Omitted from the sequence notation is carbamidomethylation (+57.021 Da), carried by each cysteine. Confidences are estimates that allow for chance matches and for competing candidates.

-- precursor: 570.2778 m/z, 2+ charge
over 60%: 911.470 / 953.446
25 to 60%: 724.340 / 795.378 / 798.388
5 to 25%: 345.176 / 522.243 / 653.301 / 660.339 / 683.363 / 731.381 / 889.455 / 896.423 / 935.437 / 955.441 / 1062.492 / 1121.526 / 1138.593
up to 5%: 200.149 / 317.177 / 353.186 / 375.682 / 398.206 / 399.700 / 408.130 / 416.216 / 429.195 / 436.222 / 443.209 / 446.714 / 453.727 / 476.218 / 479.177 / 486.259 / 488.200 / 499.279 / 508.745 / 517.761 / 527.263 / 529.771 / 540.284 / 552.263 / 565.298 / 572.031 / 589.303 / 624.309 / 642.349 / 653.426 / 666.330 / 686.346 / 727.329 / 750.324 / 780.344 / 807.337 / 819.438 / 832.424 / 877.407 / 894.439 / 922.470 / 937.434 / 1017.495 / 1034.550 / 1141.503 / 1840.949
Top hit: SVGTAAM(ox)EMVK
Estimated confidence: 0.55
Alternative assignments: SVGTAAMEM(ox)VK (0.45)
Localization is not certain.
Measured neutral mass: 1138.541 Da
Peak annotations for the first candidate: y5 at 653.301 | y6 at 724.340 | y7 at 795.378 | y8 at 896.423 | y9 at 953.446 | b4 at 345.176 | b5 at 416.216 | y5-CH4SO at 589.303 | y6-CH4SO at 660.339 | y7-CH4SO at 731.381 | y8-CH4SO at 832.424 | y9-H2O at 935.437 | y10-H2O++ at 517.761 | b5-H2O at 398.206 | int. M(ox)EM at 408.130

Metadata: Organism: Phytophthora nicotianae. Sample conditions: material: zoospore flagella membrane fraction; time: zoospore stage; medium: V8 liquid medium, then 2% water agar for 7 days, zoospores released in water; extract: membrane-enriched (Mem-PER), SDS-PAGE gel band in-gel tryptic digest. The sample was digested using trypsin. Instrument of acquisition: timsTOF Pro.